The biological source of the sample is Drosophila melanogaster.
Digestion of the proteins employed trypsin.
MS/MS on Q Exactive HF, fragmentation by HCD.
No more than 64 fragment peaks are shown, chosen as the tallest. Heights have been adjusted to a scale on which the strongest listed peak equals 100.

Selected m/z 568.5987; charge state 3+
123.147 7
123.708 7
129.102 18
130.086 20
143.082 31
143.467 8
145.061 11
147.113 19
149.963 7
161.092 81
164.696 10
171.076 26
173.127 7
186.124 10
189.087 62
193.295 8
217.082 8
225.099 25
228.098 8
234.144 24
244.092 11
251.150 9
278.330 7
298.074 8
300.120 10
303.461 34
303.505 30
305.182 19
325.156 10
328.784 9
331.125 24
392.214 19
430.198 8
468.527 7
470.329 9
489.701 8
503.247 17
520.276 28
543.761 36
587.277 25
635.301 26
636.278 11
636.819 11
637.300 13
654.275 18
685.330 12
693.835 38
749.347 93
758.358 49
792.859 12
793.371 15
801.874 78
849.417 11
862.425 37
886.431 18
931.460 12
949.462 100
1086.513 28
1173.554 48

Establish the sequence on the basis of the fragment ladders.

The 3+ precursor ion, m/z 568.5987, has neutral mass 1702.774 Da.

Beginning at water plus a proton (19.018), read the y ions from the C-terminus:
y1 147.113: +128.095 = K
y2 234.144: +87.031 = S
y3 305.182: +71.038 = A
y4 392.214: +87.032 = S
y5 520.276: +128.062 = Q
y6 635.301: +115.025 = D
y7 749.347: +114.046 = N
y8 862.425: +113.078 = L/I
y9 949.462: +87.037 = S
y10 1086.513: +137.051 = H
y11 1173.554: +87.041 = S
Going from the last y ion to the whole peptide (MH+): 530.23 = a gap, left open

These steps get as far as {530.23}SHSLNDQSASK, leaving the gaps open. Read L as L or I.

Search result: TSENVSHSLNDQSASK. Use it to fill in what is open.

530.23 Da is TSENV, whose residues add up to 530.234.
Its calculated mass is 1702.776 Da, and the precursor gives 1702.774.

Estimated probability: 99%
Fragment annotation: y1 at 147.11; y2 at 234.14; y3 at 305.18; y4 at 392.21; y5 at 520.28; y6 at 635.30; y7 at 749.35; y8 at 862.43; y9 at 949.46; y10 at 1086.51; y10²⁺ at 543.76; y11 at 1173.55; y11²⁺ at 587.28; y12²⁺ at 636.82; y13²⁺ at 693.84; y14²⁺ at 758.36; y15²⁺ at 801.87; b2 at 189.09; y1-H2O at 129.10; y1-NH3 at 130.09; y5-NH3 at 503.25; y9-H2O at 931.46; y13-NH3²⁺ at 685.33; y15-H2O²⁺ at 792.86; y15-NH3²⁺ at 793.37; b2-H2O at 171.08; b3-H2O at 300.12; a2 at 161.09; internal SE at 217.08; internal SH at 225.10; internal EN at 244.09; internal SEN at 331.13